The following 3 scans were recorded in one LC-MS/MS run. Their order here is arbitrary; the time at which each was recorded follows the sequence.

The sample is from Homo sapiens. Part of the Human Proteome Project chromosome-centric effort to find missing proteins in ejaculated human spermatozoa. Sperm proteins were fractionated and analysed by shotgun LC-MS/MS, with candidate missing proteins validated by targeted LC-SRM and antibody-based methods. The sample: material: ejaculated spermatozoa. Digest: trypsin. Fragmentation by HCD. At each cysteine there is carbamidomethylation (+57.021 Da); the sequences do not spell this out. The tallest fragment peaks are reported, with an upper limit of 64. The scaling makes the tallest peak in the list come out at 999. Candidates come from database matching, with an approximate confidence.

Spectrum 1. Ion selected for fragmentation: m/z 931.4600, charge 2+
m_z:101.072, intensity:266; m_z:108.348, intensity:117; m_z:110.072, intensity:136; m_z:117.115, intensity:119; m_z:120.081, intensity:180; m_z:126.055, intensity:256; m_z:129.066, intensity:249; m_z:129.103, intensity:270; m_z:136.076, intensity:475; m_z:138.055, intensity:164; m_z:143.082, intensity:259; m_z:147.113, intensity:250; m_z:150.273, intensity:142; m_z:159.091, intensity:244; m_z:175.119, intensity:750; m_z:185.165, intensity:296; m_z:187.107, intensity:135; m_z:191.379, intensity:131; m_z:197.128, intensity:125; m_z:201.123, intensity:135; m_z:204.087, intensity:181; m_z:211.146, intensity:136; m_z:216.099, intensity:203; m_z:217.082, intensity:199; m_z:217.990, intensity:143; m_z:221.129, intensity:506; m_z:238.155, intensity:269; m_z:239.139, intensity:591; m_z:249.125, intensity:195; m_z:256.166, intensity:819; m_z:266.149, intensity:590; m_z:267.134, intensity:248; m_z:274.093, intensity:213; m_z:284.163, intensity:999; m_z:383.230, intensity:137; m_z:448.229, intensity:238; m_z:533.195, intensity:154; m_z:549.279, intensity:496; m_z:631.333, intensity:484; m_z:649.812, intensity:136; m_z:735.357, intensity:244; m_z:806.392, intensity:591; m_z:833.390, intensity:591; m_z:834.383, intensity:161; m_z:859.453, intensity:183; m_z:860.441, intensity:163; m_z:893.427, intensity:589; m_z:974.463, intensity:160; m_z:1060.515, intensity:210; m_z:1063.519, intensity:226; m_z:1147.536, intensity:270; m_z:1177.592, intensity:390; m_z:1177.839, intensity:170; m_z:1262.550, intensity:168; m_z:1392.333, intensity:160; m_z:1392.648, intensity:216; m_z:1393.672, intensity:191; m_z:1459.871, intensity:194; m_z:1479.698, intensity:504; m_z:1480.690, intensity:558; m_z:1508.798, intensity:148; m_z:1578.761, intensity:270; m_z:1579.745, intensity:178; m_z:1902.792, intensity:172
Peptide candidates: {"(+42.01)-QIVSSQNGLSAWTSWR": "99%"}
Peaks accounted for: Imm-Q at 101.072, a1 at 143.082, Imm-W at 159.091, y1 at 175.119, int. VS at 187.107, int. LS at 201.123, int. SQ at 216.099, a2 at 256.166, b2-H2O at 266.149, b2-NH3 at 267.134, b2 at 284.163, b3 at 383.230, y3 at 448.229, y4 at 549.279, y5 at 735.357, y6 at 806.392, y7 at 893.427, y9 at 1063.519, y10 at 1177.592, y12 at 1392.648, y13 at 1479.698, y13 M+1 at 1480.690, y14 at 1578.761
Recorded at 51.4 min

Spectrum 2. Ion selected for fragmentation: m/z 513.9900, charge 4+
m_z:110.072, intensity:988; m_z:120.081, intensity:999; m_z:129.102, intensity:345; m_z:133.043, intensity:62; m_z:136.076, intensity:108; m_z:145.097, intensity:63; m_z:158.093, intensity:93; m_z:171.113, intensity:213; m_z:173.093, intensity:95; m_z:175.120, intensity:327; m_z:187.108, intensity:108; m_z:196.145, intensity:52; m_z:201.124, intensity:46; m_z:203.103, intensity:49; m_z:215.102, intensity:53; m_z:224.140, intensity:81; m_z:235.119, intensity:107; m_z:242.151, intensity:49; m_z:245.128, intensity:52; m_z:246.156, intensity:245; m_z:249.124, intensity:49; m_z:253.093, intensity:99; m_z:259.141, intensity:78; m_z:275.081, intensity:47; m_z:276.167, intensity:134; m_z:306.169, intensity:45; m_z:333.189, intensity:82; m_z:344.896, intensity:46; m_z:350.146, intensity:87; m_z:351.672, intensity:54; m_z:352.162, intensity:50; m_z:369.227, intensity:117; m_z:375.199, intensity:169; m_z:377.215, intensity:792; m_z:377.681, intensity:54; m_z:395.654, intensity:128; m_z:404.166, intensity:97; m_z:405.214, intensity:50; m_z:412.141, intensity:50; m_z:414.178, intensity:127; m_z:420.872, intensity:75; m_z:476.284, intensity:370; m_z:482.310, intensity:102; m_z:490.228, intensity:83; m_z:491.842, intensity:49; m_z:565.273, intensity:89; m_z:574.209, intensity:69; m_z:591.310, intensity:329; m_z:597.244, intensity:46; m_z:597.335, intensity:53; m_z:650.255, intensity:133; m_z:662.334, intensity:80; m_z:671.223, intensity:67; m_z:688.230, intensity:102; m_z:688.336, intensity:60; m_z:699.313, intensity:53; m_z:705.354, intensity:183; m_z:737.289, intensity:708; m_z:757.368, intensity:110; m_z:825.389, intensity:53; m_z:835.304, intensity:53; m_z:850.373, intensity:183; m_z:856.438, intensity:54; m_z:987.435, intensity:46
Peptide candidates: {"(+42.01)-AKYPHDVVNHLSCDEAR": "90%"}
Peaks accounted for: Imm-H at 110.072, Imm-C(cam) at 133.043, Imm-Y at 136.076, y1-NH3 at 158.093, y1 at 175.120, int. DV-CO at 187.108, int. LS at 201.124, int. DV at 215.102, b2-H2O at 224.140, int. PH at 235.119, b2 at 242.151, y2 at 246.156, int. HD at 253.093, int. PHD at 350.146, int. HDV at 352.162, y3 at 375.199, a3 at 377.215, b6²⁺ at 377.681, b3 at 405.214, y4 at 490.228, y5 at 650.255, y12-NH3²⁺ at 699.313, y6 at 737.289, y7 at 850.373, y8 at 987.435
Recorded at 23.1 min

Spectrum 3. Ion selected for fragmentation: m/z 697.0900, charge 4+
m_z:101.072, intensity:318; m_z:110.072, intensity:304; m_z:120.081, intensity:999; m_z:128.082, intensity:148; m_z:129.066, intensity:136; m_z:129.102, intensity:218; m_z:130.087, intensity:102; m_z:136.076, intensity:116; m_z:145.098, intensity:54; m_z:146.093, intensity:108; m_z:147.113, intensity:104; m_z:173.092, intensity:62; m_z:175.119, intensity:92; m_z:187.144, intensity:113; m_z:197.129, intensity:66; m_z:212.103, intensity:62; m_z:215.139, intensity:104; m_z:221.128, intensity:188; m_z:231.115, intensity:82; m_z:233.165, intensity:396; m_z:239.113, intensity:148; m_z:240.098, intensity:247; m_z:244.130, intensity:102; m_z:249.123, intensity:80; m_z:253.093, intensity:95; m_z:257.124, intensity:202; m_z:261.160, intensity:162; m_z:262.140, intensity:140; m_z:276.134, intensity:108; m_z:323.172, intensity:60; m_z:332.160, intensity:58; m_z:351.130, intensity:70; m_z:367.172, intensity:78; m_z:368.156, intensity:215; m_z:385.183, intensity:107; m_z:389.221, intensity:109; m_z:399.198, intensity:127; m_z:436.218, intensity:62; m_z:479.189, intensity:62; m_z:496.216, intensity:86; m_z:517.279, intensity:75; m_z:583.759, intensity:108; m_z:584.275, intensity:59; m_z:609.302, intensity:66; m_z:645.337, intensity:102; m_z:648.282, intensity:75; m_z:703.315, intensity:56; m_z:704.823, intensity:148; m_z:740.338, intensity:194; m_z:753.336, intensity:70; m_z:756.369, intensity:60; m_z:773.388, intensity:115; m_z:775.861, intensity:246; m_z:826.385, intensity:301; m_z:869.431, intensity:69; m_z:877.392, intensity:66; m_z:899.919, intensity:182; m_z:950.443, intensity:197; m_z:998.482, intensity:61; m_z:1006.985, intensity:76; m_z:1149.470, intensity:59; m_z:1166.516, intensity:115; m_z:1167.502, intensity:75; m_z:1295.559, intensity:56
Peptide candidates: {"LFQQQQLTFTAALEHCRENAHDK": "99%"}
Peaks accounted for: Imm-Q at 101.072, Imm-H at 110.072, Imm-F at 120.081, y1-H2O at 129.102, y1-NH3 at 130.087, int. TA-CO at 145.098, y1 at 147.113, int. TA at 173.092, int. LT-CO at 187.144, int. LT-H2O at 197.129, int. LT at 215.139, int. TF-CO at 221.128, int. TF-H2O at 231.115, a2 at 233.165, y2-H2O at 244.130, int. TF at 249.123, int. HD at 253.093, int. QQ at 257.124, b2 at 261.160, y2 at 262.140, int. FQ at 276.134, int. QQQ at 385.183, b3 at 389.221, y3 at 399.198, b4 at 517.279, y9²⁺ at 583.759, y5 at 584.275, b5 at 645.337, y10²⁺ at 648.282, y11²⁺ at 704.823, y12²⁺ at 740.338, b6-NH3 at 756.369, b6 at 773.388, y13²⁺ at 775.861, y14²⁺ at 826.385, y7 at 869.431, y15²⁺ at 899.919, y16²⁺ at 950.443, y17-NH3²⁺ at 998.482, y17²⁺ at 1006.985, y9 at 1166.516, y10 at 1295.559
Recorded at 35.9 min